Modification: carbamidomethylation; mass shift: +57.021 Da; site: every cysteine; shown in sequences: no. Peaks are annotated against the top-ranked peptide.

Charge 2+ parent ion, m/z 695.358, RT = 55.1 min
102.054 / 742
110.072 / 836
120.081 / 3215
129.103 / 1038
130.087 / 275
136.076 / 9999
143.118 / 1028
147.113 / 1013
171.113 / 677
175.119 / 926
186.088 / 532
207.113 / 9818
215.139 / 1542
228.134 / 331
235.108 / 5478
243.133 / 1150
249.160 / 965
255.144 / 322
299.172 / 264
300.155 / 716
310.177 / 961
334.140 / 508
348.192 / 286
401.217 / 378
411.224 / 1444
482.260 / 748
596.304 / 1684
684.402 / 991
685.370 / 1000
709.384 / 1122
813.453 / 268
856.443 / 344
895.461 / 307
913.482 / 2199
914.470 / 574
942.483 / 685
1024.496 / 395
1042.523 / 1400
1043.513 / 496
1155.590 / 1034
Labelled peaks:
- y1 +K, 147.113
- y2 +Y, 310.177
- y3 +T, 411.224
- y4 +A, 482.260
- y5 +N, 596.304
- y6 +L, 709.384
- y7 +F, 856.443
- y8 +G, 913.482
- y9 +E, 1042.523
- y10 +L, 1155.590
- b2 +AY, 235.108
- b3 +L, 348.192
- y1-18, 129.103
- y1-17, 130.087
- y8-18, 895.461
- y9-18, 1024.496
- a2, 207.113
- internal NA, 186.088
- internal LE-28, 215.139
- internal LN, 228.134
- internal LE, 243.133
- internal LNA, 299.172
- internal LEG, 300.155
- internal EGF, 334.140
- immonium E, 102.054
- immonium F, 120.081
- immonium Y, 136.076
Likeliest peptide: AYLEGFLNATYK, confident, 99%
Molecular formula: C66H96N14O19
Calculated mass: 1388.6976 Da
Backbone bonds with an ion: 10 of 11
Protein match: DUF1565 domain-containing protein (TPE_2561, S6A218)
Protein positions: 376-387
Neutral mass: 1388.701 Da
Residues the ladder does not order: A1-Y2

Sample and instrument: The sample: organism: Treponema pedis; material: cell pellet. Digested with trypsin. Measurements were performed with Q Exactive as the instrument.